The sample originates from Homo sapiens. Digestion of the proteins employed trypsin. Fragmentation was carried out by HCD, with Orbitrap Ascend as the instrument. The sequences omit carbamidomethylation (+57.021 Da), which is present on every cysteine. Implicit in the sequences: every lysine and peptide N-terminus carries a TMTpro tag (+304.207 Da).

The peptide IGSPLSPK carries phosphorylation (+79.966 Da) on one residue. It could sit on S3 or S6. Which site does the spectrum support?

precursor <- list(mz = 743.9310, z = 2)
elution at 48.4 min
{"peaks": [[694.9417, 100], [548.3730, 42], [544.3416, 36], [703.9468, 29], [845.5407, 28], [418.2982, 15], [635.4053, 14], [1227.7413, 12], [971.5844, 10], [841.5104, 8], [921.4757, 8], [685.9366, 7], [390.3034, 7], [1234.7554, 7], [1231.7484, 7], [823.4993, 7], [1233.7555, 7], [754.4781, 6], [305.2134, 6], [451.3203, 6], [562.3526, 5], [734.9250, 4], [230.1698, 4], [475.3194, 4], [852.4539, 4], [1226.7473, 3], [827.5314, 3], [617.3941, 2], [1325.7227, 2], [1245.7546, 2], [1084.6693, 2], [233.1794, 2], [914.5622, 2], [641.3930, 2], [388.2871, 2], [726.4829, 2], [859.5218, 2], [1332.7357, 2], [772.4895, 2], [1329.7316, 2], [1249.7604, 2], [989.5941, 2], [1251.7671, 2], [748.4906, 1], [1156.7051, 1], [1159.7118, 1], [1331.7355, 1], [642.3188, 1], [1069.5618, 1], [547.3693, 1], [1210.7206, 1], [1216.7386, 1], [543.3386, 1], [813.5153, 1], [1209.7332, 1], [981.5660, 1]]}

Compatible with y3 at 635.4053, y5 at 845.5407 and b5 at 852.4539: S3. Not compatible: S6. Modification site S3, peptide IGS[Phospho]PLSPK.

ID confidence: high
Marked peaks: parent-H3PO4 2+ (694.9417); y2 (548.3730); b3-H3PO4 (544.3416); y5 (845.5407); b1 (418.2982); y3 (635.4053); y7-H3PO4 (971.5844); b6-H3PO4 (841.5104); b6-H2O (921.4757); a1 (390.3034); b5-H3PO4 (754.4781); cleaved tag (305.2134); y1 (451.3203); parent-H2O 2+ (734.9250); b2 (475.3194); b5 (852.4539); y5-H2O (827.5314); y3-H2O (617.3941); y6-H3PO4 (914.5622); b4-H3PO4 (641.3930); y4 (748.4906); b3 (642.3188); y7 (1069.5618)